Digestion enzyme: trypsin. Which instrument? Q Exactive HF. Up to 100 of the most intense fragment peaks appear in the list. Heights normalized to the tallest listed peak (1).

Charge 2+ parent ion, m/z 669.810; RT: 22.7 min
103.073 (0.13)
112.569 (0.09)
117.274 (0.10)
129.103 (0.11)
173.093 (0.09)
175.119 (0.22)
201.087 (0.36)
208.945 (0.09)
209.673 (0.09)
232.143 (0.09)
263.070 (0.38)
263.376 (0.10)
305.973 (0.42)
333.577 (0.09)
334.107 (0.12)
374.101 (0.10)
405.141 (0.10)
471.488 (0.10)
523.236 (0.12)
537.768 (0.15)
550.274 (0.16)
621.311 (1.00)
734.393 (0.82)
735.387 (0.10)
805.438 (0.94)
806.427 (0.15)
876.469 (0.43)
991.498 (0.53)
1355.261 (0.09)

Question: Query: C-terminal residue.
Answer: That is arginine (R).

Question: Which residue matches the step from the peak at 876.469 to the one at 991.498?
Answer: A residue mass of 115.027, that of aspartate (D), matches the observed gap of 115.029.

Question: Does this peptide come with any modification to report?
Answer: Yes, the peptide has oxidation on M3 and carbamidomethylation on C10.

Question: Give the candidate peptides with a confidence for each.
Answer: AEM[Oxidation]DAAIASC[Carbamidomethyl]KR
Confidence in the match: 99%

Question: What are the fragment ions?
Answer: 175.119 -> y1, 550.274 -> y4, 621.311 -> y5, 734.393 -> y6, 805.438 -> y7, 876.469 -> y8, 991.498 -> y9, 201.087 -> b2, 173.093 -> a2, 263.070 -> int M[Oxidation]D, 334.107 -> int M[Oxidation]DA, 405.141 -> int M[Oxidation]DAA

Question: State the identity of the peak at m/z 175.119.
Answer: The peak at m/z 175.119 belongs to y1, i.e. the last residue (R), charge 1+.

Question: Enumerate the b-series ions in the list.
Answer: b2.

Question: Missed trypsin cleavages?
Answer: The chain stayed uncut after K11, which makes 1.